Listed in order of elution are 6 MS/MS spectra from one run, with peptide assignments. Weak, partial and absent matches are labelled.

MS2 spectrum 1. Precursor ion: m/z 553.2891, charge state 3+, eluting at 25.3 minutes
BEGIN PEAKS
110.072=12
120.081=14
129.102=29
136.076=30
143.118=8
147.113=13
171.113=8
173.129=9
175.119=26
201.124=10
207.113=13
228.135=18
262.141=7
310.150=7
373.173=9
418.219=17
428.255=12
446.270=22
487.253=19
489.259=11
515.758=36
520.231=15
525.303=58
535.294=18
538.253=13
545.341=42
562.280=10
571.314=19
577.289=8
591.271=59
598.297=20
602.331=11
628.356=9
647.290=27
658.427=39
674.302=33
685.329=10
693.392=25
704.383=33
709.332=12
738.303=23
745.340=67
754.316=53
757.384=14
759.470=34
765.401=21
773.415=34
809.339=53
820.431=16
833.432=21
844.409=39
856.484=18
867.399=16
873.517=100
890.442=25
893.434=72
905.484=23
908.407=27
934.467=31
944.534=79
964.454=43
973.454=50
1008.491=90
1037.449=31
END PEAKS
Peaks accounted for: 525.303 [b5+], 754.316 [y6+], 964.454 [y8+], 773.415 [b8-NH3+], 129.102 [y1-H2O+], 693.392 [b7+], 867.399 [y7+], 520.231 [y4-H2O+], 120.081 [Imm-F], 538.253 [y4+], 147.113 [y1+], 373.173 [y3-H2O+], 143.118 [a2+], 171.113 [b2+], 262.141 [y2+]
Top candidate: GLKPEPAPLSEFEDK via the M+1 peak (high, 99%)
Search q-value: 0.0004

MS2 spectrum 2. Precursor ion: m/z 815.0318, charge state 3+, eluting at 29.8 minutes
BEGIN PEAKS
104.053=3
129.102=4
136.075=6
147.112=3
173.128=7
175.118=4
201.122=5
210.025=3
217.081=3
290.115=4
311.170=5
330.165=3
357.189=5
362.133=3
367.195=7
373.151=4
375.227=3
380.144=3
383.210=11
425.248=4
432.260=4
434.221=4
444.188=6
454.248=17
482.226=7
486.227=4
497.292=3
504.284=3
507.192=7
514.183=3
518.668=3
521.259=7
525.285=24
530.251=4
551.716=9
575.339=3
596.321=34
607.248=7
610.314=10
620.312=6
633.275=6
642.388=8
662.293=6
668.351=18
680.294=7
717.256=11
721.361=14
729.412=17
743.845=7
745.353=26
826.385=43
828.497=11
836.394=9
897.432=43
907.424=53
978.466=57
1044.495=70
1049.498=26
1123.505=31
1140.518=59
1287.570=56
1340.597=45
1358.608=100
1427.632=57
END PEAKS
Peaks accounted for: 978.466 [y10+], 907.424 [y9+], 1049.498 [y11+], 721.361 [y7+], 836.394 [y8+], 173.128 [a2+], 521.259 [y5+], 620.312 [y6+], 201.122 [b2+], 129.102 [y1-H2O+], 434.221 [y4+], 147.112 [y1+], 330.165 [y3-NH3+]
Top candidate: VTPGTC(cam)WDASSSAAAAADTVSSEAK via the M+3 peak (fairly high, 90%)
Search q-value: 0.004

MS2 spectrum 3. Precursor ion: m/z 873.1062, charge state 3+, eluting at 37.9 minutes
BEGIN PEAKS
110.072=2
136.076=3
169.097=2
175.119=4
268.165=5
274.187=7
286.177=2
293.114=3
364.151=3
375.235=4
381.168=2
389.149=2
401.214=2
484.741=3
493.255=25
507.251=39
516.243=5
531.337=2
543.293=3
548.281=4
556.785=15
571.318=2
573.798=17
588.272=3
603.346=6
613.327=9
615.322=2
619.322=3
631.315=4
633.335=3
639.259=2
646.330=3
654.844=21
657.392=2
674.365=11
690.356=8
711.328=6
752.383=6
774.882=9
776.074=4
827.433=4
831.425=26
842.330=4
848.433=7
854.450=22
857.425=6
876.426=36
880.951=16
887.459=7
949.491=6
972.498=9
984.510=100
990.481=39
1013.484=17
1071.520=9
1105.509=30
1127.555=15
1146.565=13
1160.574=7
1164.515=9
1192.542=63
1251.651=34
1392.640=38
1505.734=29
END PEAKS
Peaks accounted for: 1192.542 [y11+], 990.481 [y9+], 507.251 [b8++], 876.426 [b7+], 1105.509 [y10+], 1505.734 [y14+], 654.844 [b11-H2O++], 1013.484 [b8+], 556.785 [b9++], 613.327 [b10++], 690.356 [b6+], 603.346 [y5+], 375.235 [y3+], 175.119 [y1+], 364.151 [internal-YEA], 293.114 [internal-YE], 633.335 [b5+], 136.076 [Imm-Y], 110.072 [Imm-H], 615.322 [b5-H2O+], 381.168 [internal-GWH]
Top candidate: RYEALGWHVLTVSN(deam)GNTDIDSIR (high, 99%)
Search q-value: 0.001

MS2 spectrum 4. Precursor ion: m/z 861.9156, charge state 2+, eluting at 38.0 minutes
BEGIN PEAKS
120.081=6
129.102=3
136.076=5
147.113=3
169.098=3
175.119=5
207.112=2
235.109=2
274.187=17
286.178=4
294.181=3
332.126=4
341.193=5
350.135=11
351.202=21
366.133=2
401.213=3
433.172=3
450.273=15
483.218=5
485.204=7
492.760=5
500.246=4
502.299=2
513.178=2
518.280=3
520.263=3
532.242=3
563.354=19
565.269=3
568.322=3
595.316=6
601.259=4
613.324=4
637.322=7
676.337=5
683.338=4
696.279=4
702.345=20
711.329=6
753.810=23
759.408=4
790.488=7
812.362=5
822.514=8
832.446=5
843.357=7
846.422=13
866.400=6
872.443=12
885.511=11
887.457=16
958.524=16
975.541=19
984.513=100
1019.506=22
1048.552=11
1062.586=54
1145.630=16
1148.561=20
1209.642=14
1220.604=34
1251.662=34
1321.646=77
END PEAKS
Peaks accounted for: 1062.586 [y10+], 351.202 [y3+], 563.354 [y5+], 958.524 [y9-NH3+], 1145.630 [y11-CH4SO+], 450.273 [y4+], 1209.642 [y11+], 350.135 [b3+], 790.488 [y7+], 120.081 [Imm-F], 136.076 [Imm-Y], 332.126 [b3-H2O+], 294.181 [y2+], 129.102 [y1-H2O+], 147.113 [y1+], 235.109 [b2+], 207.112 [a2+], 366.133 [internal-SDY]
Top candidate: FSDYM(ox)SGQNILVGFK via the M+1 peak (high, 99%)
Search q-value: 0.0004

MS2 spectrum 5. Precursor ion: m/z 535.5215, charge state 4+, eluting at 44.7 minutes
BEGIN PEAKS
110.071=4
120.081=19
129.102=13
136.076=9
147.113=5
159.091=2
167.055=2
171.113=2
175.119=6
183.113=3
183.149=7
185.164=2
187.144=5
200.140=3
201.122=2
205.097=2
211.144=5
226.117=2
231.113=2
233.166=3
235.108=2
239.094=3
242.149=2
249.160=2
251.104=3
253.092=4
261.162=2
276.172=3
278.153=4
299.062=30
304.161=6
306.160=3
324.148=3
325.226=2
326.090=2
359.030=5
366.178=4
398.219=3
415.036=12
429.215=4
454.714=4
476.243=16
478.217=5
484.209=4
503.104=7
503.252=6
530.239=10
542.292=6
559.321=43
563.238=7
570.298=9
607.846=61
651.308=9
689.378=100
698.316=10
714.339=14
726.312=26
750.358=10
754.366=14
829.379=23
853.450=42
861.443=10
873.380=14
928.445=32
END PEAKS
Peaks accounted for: 928.445 [y8+], 726.312 [b6+], 829.379 [y7+], 120.081 [Imm-F], 873.380 [b7+], 129.102 [y1-H2O+], 530.239 [y4+], 698.316 [a6+], 136.076 [Imm-Y], 563.238 [b5+], 147.113 [y1+], 366.178 [internal-IHN(deam)], 278.153 [y2+], 110.071 [Imm-H], 205.097 [b2+]
Top candidate: FGDKDYFKPLVDAIHN(deam)MK (fairly high, 95%)
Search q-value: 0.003

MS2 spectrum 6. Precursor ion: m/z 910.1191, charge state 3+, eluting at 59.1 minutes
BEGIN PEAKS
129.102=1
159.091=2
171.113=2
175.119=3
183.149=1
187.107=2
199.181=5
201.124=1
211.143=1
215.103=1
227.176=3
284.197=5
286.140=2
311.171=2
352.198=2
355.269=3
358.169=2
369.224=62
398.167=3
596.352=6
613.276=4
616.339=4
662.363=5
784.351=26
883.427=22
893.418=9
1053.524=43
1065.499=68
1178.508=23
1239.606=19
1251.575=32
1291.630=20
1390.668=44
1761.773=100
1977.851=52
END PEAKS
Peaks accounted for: 1065.499 [y19++], 369.224 [y3+], 1390.668 [b13+], 1053.524 [y10+], 1251.575 [y23++], 784.351 [y7+], 1178.508 [b11+], 883.427 [y8+], 1239.606 [y11+], 199.181 [a2+], 284.197 [b3+], 175.119 [y1+], 227.176 [b2+], 286.140 [internal-VGE], 352.198 [y3-NH3+], 159.091 [Imm-W], 171.113 [internal-IG], 201.124 [internal-VT]
Top candidate: IIGVTDPEDDTIVVWGLVGENDPPR with a sodium ion in place of a proton (+21.982 Da) (unlocalised) (low, 40%); or something unlisted (low, 60%)

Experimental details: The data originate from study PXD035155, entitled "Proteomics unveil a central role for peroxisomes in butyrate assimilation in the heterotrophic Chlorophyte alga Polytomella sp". Species of origin: Polytomella sp. SAG 198.80. Sample conditions: strain: SAG 198.80; material: cells; medium: HBP medium with butyrate (1 gC/L); time: exponential growth phase. The proteins were cleaved with trypsin. For these measurements the instrument was Q Exactive HF.